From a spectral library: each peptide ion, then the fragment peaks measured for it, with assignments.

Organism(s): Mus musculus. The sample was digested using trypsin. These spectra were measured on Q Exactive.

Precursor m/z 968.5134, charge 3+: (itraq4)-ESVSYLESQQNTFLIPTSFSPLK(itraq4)
<peaks>
- {101.071, 10} imm. Q
- {103.731, 5}
- {104.654, 5}
- {107.246, 5}
- {108.747, 5}
- {109.286, 4}
- {110.722, 5}
- {117.765, 5}
- {120.081, 30} imm. F
- {145.108, 10} whole tag
- {164.920, 8}
- {176.987, 6}
- {181.098, 7} PT-H2O internal
- {198.087, 12} SQ-H2O internal
- {199.072, 8}
- {199.108, 11} PT internal
- {213.087, 9}
- {216.098, 19} SQ internal
- {217.457, 6}
- {221.129, 8}
- {225.433, 7}
- {235.107, 7} SF internal
- {248.960, 8}
- {250.118, 8}
- {257.076, 16}
- {268.129, 13}
- {274.154, 7} b1
- {291.215, 53} y1
- {292.093, 10}
- {326.146, 14} SQQ-H2O internal
- {327.129, 12}
- {344.157, 10} SQQ internal
- {361.185, 16} b2
- {404.298, 15} y2
- {432.257, 14} a3
- {442.244, 9} b3-H2O
- {442.635, 8}
- {460.253, 37} b3
- {501.352, 100} y3
- {520.239, 8} PTSFS internal
- {529.274, 29} b4-H2O
- {547.286, 42} b4
- {588.386, 41} y4
- {692.337, 57} b5-H2O
- {710.348, 47} b5
- {747.344, 10}
- {822.484, 16} y6
- {823.428, 42} b6
- {923.530, 11} y7
- {952.472, 42} b7
- {1002.583, 11} y8-H2O
- {1020.582, 66} y8
- {1021.482, 10} b8-H2O
- {1039.509, 14} b8
- {1133.362, 8}
- {1149.561, 11} b9-H2O
- {1278.904, 8}
- {1465.318, 9}
</peaks>
Match confidence: 0.99

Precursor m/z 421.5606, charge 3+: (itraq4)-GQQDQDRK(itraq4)
<peaks>
- {101.071, 10} imm. Q
- {129.066, 8}
- {145.108, 16} whole tag
- {158.092, 5}
- {169.061, 7}
- {174.135, 11} a1
- {175.119, 21}
- {186.087, 9}
- {194.638, 4}
- {202.130, 14} b1
- {215.649, 4} y2-NH3^2+
- {219.159, 4}
- {224.161, 27} y2^2+
- {227.066, 6}
- {228.183, 6}
- {240.098, 4}
- {244.092, 7}
- {247.112, 4}
- {258.127, 4}
- {259.103, 9}
- {260.138, 5}
- {281.676, 5} y3^2+
- {291.215, 53} y1
- {301.199, 4}
- {302.194, 12} a2
- {303.214, 6}
- {305.194, 47}
- {306.197, 100}
- {306.962, 14}
- {307.009, 5}
- {307.667, 8}
- {328.186, 6}
- {330.189, 22} b2
- {336.699, 7} y4-H2O^2+
- {337.193, 6} y4-NH3^2+
- {345.704, 41} y4^2+
- {347.216, 17}
- {348.238, 4}
- {380.241, 8}
- {416.225, 5}
- {418.205, 14}
- {430.253, 7} a3
- {430.290, 13} y2-NH3
- {441.220, 6} b3-NH3
- {447.316, 9} y2
- {458.248, 20} b3
- {458.734, 5} y6-NH3^2+
- {495.739, 16}
- {522.763, 7} y7-NH3^2+
- {543.273, 4}
- {545.318, 10} y3-NH3
- {546.298, 10}
- {551.272, 7}
- {556.247, 7} b4-NH3
- {559.786, 31}
- {573.275, 24} b4
- {610.318, 4}
- {656.346, 8}
- {690.402, 6} y4
- {697.350, 11}
- {805.428, 5} y5
- {846.370, 18}
- {933.487, 6} y6
- {974.463, 19}
</peaks>
Match confidence: 0.99